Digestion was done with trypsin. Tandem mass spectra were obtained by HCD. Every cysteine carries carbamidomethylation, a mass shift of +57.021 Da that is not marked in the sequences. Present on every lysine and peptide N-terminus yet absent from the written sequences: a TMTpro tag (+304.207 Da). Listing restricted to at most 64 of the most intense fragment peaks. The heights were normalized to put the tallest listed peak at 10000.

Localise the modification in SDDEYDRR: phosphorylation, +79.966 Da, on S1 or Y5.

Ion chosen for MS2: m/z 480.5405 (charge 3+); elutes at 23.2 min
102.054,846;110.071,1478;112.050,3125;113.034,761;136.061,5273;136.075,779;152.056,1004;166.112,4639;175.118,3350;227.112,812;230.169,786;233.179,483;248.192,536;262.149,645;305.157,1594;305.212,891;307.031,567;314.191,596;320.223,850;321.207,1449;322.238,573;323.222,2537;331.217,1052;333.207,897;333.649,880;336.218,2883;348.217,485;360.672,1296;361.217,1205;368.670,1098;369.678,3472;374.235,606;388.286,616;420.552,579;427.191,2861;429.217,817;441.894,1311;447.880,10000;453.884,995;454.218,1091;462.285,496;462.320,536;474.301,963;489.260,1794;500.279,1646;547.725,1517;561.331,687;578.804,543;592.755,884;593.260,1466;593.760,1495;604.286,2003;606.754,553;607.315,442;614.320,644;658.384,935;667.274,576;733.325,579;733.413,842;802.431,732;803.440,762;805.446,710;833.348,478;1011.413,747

S1 fits y4(2+) at 305.157, y5(2+) at 369.678 and y6(2+) at 427.191; the alternative, Y5, fails to. The site is S1: S(ph)DDEYDRR.

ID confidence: very strong, 99%
Labelled peaks:
| m/z | ion |
|---|---|
| 102.05 | imm(E) |
| 136.08 | imm(Y) |
| 166.11 | y2(2+) |
| 175.12 | y1 |
| 305.16 | y4(2+) |
| 305.21 | intact tag |
| 314.19 | y2-NH3 |
| 331.22 | y2 |
| 360.67 | y5-H2O(2+) |
| 369.68 | y5(2+) |
| 427.19 | y6(2+) |
| 429.22 | y3-NH3 |
| 447.88 | precursor-H3PO4(3+) |
| 489.26 | b2-H3PO4 |
| 604.29 | b3-H3PO4 |
| 733.33 | b4-H3PO4 |
| 1011.41 | b6-H3PO4 |